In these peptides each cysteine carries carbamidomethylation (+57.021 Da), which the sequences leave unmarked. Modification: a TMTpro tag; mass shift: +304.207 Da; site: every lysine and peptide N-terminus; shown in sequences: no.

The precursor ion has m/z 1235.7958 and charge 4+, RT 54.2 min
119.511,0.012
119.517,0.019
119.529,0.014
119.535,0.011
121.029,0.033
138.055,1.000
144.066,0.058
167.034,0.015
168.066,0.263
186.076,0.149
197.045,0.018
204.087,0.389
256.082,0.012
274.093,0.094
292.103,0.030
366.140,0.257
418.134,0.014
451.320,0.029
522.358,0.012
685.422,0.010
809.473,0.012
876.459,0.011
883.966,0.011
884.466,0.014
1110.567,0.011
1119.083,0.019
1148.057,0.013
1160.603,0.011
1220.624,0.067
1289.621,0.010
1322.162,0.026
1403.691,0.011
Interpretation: VDLEDFENNTAYAK carrying about 2702 Da of N-glycan of unsettled composition, taking the precursor as the M+1 isotope peak
ID confidence: 0.90
Matched peaks: 138.055: HexNAc fragment oxonium; 144.066: HexNAc fragment oxonium; 168.066: HexNAc-2H2O oxonium; 186.076: HexNAc-H2O oxonium; 204.087: HexNAc oxonium; 366.140: HexHexNAc oxonium; 451.320: y1; 522.358: y2; 685.422: y3; 876.459: b5; 1119.083: Y0^2; 1220.624: Y1^2; 1322.162: Y2^2

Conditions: Source organism: Homo sapiens. Glycoproteomic profiling of human aortic valve leaflets to study extracellular matrix and proteoglycan (hyalectan) remodeling in calcific aortic valve disease. Control valves from transplant donors were compared with noncalcified and calcified regions of diseased valves, multiplexed by TMTpro labelling with a pooled reference channel. Guanidine HCl extracts of valve leaflets; reduction, alkylation, trypsin/LysC digestion, C18 cleanup, TMTpro 16plex labelling, HILIC-Z glycopeptide enrichment into 16 fractions; nanoLC C18 on Orbitrap Ascend with HCD-alt-EThcD. Sample conditions: material: aortic valve leaflet; extract: guanidine HCl extract, glycopeptide enriched (HILIC-Z); multiplexed groups: control valve, noncalcified and calcified regions of diseased valve, pooled reference. The proteins underwent trypsin digestion. The fragmentation method was HCD, and the measurements were made on Orbitrap Ascend.